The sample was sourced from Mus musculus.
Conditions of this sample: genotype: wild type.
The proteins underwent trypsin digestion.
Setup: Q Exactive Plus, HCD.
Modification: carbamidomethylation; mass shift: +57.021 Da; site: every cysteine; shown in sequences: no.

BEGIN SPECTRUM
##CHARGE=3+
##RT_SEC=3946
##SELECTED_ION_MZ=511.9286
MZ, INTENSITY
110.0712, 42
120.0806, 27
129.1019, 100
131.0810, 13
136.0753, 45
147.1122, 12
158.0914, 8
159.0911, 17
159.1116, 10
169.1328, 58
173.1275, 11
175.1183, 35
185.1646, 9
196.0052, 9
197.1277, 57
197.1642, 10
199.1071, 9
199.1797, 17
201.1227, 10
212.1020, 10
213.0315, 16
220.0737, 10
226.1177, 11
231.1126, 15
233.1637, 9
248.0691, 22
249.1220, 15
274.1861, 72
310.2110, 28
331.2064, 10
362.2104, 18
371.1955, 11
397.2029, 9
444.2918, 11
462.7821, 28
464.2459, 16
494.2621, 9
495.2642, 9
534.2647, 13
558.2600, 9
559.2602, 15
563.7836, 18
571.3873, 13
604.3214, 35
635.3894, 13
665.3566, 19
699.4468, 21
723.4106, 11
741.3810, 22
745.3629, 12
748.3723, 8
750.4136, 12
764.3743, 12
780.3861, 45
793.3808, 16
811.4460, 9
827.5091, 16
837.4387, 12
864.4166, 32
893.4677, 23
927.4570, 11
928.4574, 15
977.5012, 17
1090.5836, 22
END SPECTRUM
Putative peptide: SCPVLIASTAHYSK 99%
Elemental formula: C67H108N18O21S; Calculated mass: 1532.7657 Da; Mass error: -1.1 ppm; Explained intensity: 27%; Bonds covered: 8 of 13; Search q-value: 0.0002; Source protein: Threonine synthase-like 1 (Thnsl1, Q8BH55); Residues: 657-670; Measured neutral mass: 1532.764 Da; Stretches of unproven order: S1-C2, P3-V4, S8-A10, Y12-S13
Explained peaks: 110.0712 (immonium H) | 129.1019 (y1-H2O) | 136.0753 (immonium Y) | 147.1122 (y1) | 199.1071 (y3^2) | 220.0737 (a2) | 248.0691 (b2) | 397.2029 (y3) | 534.2647 (y4) | 793.3808 (y7) | 864.4166 (y8) | 977.5012 (y9) | 1090.5836 (y10)